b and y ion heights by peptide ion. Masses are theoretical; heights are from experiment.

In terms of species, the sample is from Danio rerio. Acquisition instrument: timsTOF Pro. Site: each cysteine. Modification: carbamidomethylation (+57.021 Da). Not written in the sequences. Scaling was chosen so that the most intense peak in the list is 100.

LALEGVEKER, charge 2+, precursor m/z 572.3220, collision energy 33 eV
298.213 (12) b3
304.162 (8) y2
427.255 (2) b4
432.257 (10) y3
561.299 (42) y4
660.367 (26) y5
717.389 (100) y6
846.432 (64) y7
959.516 (20) y8
969.525 (4) b9
1030.553 (12) y9

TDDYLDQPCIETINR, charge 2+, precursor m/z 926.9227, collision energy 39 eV
289.162 (54) y2
332.109 (46) b3
402.246 (44) y3
495.172 (100) b4
503.294 (35) y4
608.256 (54) b5
632.336 (79) y5
723.283 (34) b6
745.420 (29) y6
851.342 (35) b7
905.451 (18) y7
948.395 (28) b8
1002.504 (53) y8
1108.425 (26) b9
1130.562 (32) y9
1221.509 (17) b10
1245.589 (27) y10
1350.552 (6) b11
1358.673 (6) y11

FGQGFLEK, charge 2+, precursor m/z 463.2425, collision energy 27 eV
205.097 (18) b2
276.155 (87) y2
333.156 (25) b3
389.239 (100) y3
390.177 (45) b4
536.308 (20) y4
537.246 (11) b5
593.329 (97) y5
650.330 (10) b6
721.388 (74) y6
778.409 (49) y7
779.372 (12) b7

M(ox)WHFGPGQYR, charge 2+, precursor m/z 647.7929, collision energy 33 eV
334.122 (34) b2
338.182 (100) y2
466.241 (49) y3
471.181 (84) b3
523.262 (40) y4
618.249 (58) b4
620.315 (79) y5
675.271 (31) b5
677.337 (67) y6
824.405 (79) y7
829.345 (16) b7
957.404 (52) b8
961.464 (25) y8
1147.543 (92) y9